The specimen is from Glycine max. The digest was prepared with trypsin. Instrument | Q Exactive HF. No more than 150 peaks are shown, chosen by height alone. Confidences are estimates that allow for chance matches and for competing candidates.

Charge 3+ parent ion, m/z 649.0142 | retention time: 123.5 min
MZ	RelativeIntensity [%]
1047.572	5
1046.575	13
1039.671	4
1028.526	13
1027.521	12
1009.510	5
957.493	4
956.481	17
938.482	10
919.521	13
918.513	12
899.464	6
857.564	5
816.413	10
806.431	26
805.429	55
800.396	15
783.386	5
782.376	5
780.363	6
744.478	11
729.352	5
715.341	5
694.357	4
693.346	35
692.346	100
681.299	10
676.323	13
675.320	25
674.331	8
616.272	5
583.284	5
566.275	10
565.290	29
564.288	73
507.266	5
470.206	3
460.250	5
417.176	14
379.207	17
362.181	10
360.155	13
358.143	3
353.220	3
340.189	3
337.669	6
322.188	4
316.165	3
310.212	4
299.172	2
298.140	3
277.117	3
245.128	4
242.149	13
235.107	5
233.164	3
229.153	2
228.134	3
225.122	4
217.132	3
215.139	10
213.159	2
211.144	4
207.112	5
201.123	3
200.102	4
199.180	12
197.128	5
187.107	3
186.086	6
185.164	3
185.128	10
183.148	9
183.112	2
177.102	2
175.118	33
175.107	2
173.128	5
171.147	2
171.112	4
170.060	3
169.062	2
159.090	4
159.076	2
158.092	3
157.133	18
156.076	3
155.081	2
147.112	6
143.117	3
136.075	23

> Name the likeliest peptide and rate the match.
ALGPFDAGAVGALIQGQGFR [99%]

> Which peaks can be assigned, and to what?
175.118: y1 +R
322.188: y2 +F
379.207: y3 +G
507.266: y4 +Q
564.288: y5 +G
692.346: y6 +Q
805.429: y7 +I
918.513: y8 +L
1046.575: y10 +GA
185.128: b2 +AL
242.149: b3 +G
729.352: b8
800.396: b9 +A
899.464: b10 +V
956.481: b11 +G
1027.521: b12 +A
158.092: y1-NH3
362.181: y3-NH3
675.320: y6-NH3
583.284: b6-H2O
782.376: b9-H2O
1009.510: b12-H2O
157.133: a2
143.117: LG-CO internal
155.081: GP internal
171.112: LG internal
186.086: QG internal
200.102: AGA internal
217.132: PF-CO internal
228.134: GAV internal
245.128: PF internal
299.172: IQG internal
360.155: PFD internal
417.176: GPFD internal
565.290: y5 M+1
676.323: y6-NH3 M+1
693.346: y6 M+1
806.431: y7 M+1
919.521: y8 M+1
957.493: b11 M+1
1028.526: b12 M+1
1047.572: y10 M+1